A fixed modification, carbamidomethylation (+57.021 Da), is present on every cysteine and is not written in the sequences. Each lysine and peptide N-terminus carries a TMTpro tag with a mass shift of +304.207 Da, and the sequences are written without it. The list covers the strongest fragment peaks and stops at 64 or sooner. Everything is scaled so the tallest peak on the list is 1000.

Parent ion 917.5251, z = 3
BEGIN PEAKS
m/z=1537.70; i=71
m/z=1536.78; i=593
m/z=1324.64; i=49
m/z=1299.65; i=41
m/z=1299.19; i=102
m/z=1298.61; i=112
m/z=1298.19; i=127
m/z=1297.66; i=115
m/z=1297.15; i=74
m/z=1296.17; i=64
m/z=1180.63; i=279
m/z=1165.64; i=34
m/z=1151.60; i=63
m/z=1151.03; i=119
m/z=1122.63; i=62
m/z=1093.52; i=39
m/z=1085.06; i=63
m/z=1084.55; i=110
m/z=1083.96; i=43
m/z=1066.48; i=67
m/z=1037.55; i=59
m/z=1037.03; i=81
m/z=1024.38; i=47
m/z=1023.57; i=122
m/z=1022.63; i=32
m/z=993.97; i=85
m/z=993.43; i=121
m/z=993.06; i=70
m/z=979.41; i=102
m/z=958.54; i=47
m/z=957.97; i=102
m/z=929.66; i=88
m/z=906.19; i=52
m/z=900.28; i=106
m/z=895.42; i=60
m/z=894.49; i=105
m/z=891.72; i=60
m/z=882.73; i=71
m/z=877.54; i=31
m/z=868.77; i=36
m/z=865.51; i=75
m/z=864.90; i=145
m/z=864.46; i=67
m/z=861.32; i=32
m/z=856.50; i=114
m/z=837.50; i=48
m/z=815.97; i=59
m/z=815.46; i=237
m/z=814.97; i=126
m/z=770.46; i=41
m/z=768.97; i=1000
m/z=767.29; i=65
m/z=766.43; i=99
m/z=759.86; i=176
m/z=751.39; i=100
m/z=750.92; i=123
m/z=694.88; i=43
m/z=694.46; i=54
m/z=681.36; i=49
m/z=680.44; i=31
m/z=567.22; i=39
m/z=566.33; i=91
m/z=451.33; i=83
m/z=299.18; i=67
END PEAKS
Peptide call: GKGGQGFFLQVEGASIDK, 99%
Modified residues: only the fixed ones | Monoisotopic mass: 2749.5585 Da | Precursor error: -1.8 ppm | Bond coverage: 11 of 17 | Protein match: Alkaline phosphatase (KY5_4199c, A0A291QCJ4) | Location: 322-339 | Termini: one end was not made by the enzyme | Residues whose order the peaks leave open: G1-K2, G3-F8
Interpreted peaks: 451.33 [y1], 566.33 [y2], 766.43 [y4], 837.50 [y5], 894.49 [y6], 1023.57 [y7], 1122.63 [y8], 979.41 [y16(2+)], 694.46 [b8(2+)], 750.92 [b9(2+)], 815.46 [b10(2+)], 864.90 [b11(2+)], 957.97 [b13(2+)], 993.43 [b14(2+)], 1037.03 [b15(2+)], 1151.03 [b17(2+)], 877.54 [y6-NH3], 1084.55 [b16-NH3(2+) or b16-H2O(2+)], 567.22 [y2 M+1], 895.42 [y6 M+1], 1024.38 [y7 M+1]

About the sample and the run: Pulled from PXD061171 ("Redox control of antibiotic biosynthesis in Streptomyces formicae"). The sample originates from Streptomyces formicae. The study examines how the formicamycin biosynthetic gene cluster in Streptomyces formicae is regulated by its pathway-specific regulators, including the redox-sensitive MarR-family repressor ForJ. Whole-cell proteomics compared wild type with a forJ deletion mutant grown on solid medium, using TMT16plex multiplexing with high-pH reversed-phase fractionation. Recorded for this sample: material: whole-cell biomass; medium: SFM agar; time: 5 days growth. Cleavage enzyme: trypsin. Acquisition: CID on Orbitrap Eclipse. The fragment scans are low resolution (about ±0.5 m/z).